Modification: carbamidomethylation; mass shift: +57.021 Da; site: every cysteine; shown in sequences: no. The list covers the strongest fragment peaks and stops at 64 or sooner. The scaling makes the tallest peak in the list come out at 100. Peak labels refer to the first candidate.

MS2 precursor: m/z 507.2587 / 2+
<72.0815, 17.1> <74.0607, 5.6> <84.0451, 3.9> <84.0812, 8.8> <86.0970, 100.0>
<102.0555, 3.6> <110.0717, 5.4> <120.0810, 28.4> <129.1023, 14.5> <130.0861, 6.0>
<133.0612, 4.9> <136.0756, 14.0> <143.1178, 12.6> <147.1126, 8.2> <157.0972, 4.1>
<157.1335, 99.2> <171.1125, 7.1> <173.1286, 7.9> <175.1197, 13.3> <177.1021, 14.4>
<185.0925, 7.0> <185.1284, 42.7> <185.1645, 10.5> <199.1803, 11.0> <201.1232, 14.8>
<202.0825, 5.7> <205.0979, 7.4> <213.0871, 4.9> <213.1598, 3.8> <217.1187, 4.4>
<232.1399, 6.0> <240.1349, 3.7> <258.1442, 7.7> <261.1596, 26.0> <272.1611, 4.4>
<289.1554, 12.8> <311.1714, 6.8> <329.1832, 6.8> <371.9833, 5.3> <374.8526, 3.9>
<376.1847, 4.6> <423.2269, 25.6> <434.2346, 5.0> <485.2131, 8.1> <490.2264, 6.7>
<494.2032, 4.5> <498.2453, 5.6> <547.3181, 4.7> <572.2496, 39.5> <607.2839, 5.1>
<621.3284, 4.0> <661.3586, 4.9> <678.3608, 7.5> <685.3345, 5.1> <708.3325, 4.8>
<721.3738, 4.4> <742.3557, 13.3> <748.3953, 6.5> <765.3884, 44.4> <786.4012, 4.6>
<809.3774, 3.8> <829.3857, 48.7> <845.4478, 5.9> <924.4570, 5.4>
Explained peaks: y1 +R at 175.12, y3 +YM[+15.9949] at 485.21, y4 +S at 572.25, y5 +I at 685.33, y6 +G at 742.36, y7 +S at 829.39, b2 +AL at 185.13, b3 +S at 272.16, b4 +G at 329.18, y6-CH4SO at 678.36, y7-CH4SO at 765.39, y8-H2O at 924.46, b4-H2O at 311.17, a2 at 157.13, int GI-CO at 143.12, int GI at 171.11, int LS-CO at 173.13, int LS at 201.12, int LSG-H2O at 240.13, int LSG at 258.14, Imm-L/I at 86.10, Imm-Y at 136.08
Hits: {"ALSGISYM[+15.9949]R": "99%"}
Modified residues: oxidation on M8 | Mass error: +1.7 ppm | Intensity explained: 61% | Neutral mass: 1012.503 Da | Residues whose order the peaks leave open: A1-L2, Y7-M8

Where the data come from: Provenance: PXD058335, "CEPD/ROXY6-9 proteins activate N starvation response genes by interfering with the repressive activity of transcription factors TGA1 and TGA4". Species: Arabidopsis thaliana. The sample: strain: Col-0; material: root; treatment: biotin 150 µM, 1 h; extract: streptavidin pull-down of biotinylated proteins. Proteins were cut into peptides with trypsin. Mass spectrometer used: Q Exactive HF. Charge deconvolution was applied to those fragments whose charge was readable.